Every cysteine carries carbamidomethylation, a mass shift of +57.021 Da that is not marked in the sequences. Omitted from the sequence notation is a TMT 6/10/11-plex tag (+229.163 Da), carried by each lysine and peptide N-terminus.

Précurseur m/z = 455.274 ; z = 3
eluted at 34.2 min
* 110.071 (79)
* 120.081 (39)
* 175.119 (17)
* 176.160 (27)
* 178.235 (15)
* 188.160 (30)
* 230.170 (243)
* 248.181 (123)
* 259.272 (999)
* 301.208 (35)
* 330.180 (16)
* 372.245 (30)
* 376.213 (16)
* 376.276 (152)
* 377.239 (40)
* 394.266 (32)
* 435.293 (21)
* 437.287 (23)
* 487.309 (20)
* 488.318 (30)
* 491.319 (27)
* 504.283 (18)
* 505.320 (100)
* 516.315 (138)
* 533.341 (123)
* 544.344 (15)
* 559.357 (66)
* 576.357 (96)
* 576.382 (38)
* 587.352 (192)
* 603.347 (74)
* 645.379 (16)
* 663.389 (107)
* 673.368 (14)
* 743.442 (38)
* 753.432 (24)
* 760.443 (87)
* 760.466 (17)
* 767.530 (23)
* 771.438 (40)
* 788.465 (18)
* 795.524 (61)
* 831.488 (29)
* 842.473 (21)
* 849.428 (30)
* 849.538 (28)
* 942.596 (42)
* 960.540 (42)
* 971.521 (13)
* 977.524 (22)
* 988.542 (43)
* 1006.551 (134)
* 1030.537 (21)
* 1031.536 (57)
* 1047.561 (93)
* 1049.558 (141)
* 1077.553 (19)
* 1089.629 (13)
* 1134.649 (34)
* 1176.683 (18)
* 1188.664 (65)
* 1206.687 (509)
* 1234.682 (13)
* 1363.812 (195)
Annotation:
376.276: y1 +K
505.320: y2 +E
576.357: y3 +A
663.389: y4 +S
760.443: y5 +P
831.488: y6 +A
377.239: b1 +F
533.341: b2 +R
788.465: b5 +APS
988.542: b7 +AE
487.309: y2-H2O
645.379: y4-H2O
516.315: b2-NH3
587.352: b3-NH3
771.438: b5-NH3
842.473: b6-NH3
971.521: b7-NH3
576.382: a3
760.466: a5
1363.812: prec
120.081: immonium F
230.170: whole tag
Peptide matches: {"FRAPSAEK": "99%"}
Modified residues: only the fixed ones; Molecular formula: C56[13C]8H104N14[15N]2O16; Calculated monoisotopic mass: 1362.8025 Da; Intensity explained: 36%; Protein match: Iron-sulfur cluster carrier protein (salA, P50863); Protein positions: 89-96

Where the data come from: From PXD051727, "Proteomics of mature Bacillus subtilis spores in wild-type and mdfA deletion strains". The sample is from Bacillus subtilis PY79. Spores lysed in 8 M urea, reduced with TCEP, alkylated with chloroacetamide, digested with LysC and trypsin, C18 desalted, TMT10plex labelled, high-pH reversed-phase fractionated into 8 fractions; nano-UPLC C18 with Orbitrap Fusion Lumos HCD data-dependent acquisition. Experimental condition: strain: PY79; material: mature spores; extract: high pH reversed-phase peptide fraction; fraction: 6. The peptides result from digestion with trypsin.